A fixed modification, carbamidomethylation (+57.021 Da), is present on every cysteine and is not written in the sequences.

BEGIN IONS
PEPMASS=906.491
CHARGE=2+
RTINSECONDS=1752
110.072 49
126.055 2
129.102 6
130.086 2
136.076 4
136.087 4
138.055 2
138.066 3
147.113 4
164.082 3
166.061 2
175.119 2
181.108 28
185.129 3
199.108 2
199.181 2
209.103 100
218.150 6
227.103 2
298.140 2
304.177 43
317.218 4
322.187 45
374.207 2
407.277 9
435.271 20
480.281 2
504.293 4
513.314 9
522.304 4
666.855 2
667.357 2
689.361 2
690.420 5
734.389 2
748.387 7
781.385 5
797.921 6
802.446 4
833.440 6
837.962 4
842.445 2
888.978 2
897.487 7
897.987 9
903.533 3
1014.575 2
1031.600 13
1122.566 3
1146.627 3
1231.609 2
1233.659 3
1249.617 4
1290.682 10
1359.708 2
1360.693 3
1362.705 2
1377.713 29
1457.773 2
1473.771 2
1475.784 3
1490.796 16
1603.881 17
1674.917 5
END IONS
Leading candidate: HALISGSDQGRPLYVAK - 0.99
Modified residues: none; Calculated mass: 1810.9690 Da; Matched intensity: 90%; Bonds covered: 13 of 16; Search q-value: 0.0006; Observed mass: 1810.967 Da
Annotation:
imm(H)	110.072
y1-H2O	129.102
y1-NH3	130.086
imm(Y)	136.076
y1	147.113
a2	181.108
internal AL	185.129
b2	209.103
y2	218.150
b3-H2O	304.177
y3	317.218
b3	322.187
internal PLY	374.207
a4	407.277
b4	435.271
y4	480.281
b5-H2O	504.293
b5	522.304
b13++	666.855
b13++ isotope	667.357
y13++	689.361
y6	690.420
b14++	748.387
b8	781.385
b15++	797.921
y15++	802.446
b16++	833.440
y16++	837.962
p-H2O++	897.487
p-NH3++	897.987
y9-NH3	1014.575
y9	1031.600
b11	1122.566
y10	1146.627
y11	1233.659
y12	1290.682
y13-H2O	1359.708
y13-NH3	1360.693
y13	1377.713
y14-NH3	1473.771
y14	1490.796
y15	1603.881
y16	1674.917

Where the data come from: Organism(s): Macrostomum lignano. The sample: strain: DV1. Digested with trypsin. Fragmentation: HCD; instrument: Q Exactive.